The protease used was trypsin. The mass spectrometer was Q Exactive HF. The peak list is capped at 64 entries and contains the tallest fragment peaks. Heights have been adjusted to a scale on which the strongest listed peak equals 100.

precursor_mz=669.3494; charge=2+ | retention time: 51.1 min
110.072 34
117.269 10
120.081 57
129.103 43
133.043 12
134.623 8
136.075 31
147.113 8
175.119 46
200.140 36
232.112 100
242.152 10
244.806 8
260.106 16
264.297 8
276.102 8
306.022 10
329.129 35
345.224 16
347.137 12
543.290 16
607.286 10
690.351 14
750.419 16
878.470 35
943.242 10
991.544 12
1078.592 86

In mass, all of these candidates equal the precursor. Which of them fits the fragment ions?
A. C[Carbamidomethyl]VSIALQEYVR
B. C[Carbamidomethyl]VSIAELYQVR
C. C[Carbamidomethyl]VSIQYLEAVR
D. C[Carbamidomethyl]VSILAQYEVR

Selected: C, C[Carbamidomethyl]VSIQYLEAVR. Matches (b and y ions) = 6 for A, 6 for B, 8 for C and 6 for D.

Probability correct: 99%
Assigned peaks:
- 133.04: a1
- 136.08: imm Y
- 175.12: y1
- 232.11: a2
- 242.15: internal IQ
- 260.11: b2
- 329.13: b3-H2O
- 345.22: y3
- 347.14: b3
- 750.42: y6
- 878.47: y7
- 991.54: y8
- 1078.59: y9